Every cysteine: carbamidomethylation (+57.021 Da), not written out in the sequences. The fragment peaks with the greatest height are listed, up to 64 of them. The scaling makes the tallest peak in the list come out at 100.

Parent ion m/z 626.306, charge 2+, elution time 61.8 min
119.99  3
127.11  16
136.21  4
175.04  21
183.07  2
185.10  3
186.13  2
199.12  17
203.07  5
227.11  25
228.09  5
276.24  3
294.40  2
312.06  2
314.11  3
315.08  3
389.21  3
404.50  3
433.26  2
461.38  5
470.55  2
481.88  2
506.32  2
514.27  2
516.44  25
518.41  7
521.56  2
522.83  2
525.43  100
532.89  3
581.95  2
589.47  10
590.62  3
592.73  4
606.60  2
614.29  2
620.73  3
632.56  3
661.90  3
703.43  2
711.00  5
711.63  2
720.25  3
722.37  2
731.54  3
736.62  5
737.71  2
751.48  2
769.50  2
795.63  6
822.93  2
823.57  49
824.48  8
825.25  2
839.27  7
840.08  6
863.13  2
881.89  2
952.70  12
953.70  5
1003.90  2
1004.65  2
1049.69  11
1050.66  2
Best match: AMPESFAELTR, 99%
Calculated mass: 1250.5965 Da; Share of listed intensity explained: 60%; Bond coverage: 8 of 10; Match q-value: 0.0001; Source protein: Pyruvate, phosphate dikinase (ppdK, A0A1P8QT29); Position in protein: 312-322; Taxon: Methylorubrum extorquens; Observed mass: 1250.597 Da
Assignments:
119.99  3 (unknown)
127.11  16 (unknown)
136.21  4 (unknown)
175.04  21 (y(1) or a(2))
183.07  2 (unknown)
185.10  3 (b(2)-18)
186.13  2 (unknown)
199.12  17 (unknown)
203.07  5 (b(2))
227.11  25 (unknown)
228.09  5 (unknown)
276.24  3 (y(2))
294.40  2 (unknown)
312.06  2 (unknown)
314.11  3 (unknown)
315.08  3 (unknown)
389.21  3 (y(3))
404.50  3 (unknown)
433.26  2 (unknown)
461.38  5 (unknown)
470.55  2 (unknown)
481.88  2 (unknown)
506.32  2 (unknown)
514.27  2 (unknown)
516.44  25 (b(5))
518.41  7 (y(4))
521.56  2 (unknown)
522.83  2 (unknown)
525.43  100 (y(9)(2+))
532.89  3 (unknown)
581.95  2 (unknown)
589.47  10 (y(5))
590.62  3 (y(5) M+1)
592.73  4 (unknown)
606.60  2 (unknown)
614.29  2 (unknown)
620.73  3 (unknown)
632.56  3 (unknown)
661.90  3 (unknown)
703.43  2 (unknown)
711.00  5 (unknown)
711.63  2 (unknown)
720.25  3 (unknown)
722.37  2 (unknown)
731.54  3 (unknown)
736.62  5 (y(6))
737.71  2 (y(6) M+1)
751.48  2 (unknown)
769.50  2 (unknown)
795.63  6 (unknown)
822.93  2 (unknown)
823.57  49 (y(7))
824.48  8 (y(7) M+1)
825.25  2 (unknown)
839.27  7 (unknown)
840.08  6 (unknown)
863.13  2 (unknown)
881.89  2 (unknown)
952.70  12 (y(8))
953.70  5 (y(8) M+1)
1003.90  2 (unknown)
1004.65  2 (unknown)
1049.69  11 (y(9))
1050.66  2 (y(9) M+1)

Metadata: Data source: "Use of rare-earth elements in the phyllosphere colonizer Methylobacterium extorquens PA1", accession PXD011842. Derived from Methylorubrum extorquens PA1. Conditions of this sample: strain: PA1; material: bacterial cells. Proteins were subjected to digestion with trypsin. The mass spectrometer used was Orbitrap Fusion, with HCD as the fragmentation method. Low-resolution MS/MS; allow 0.5 m/z on fragment masses.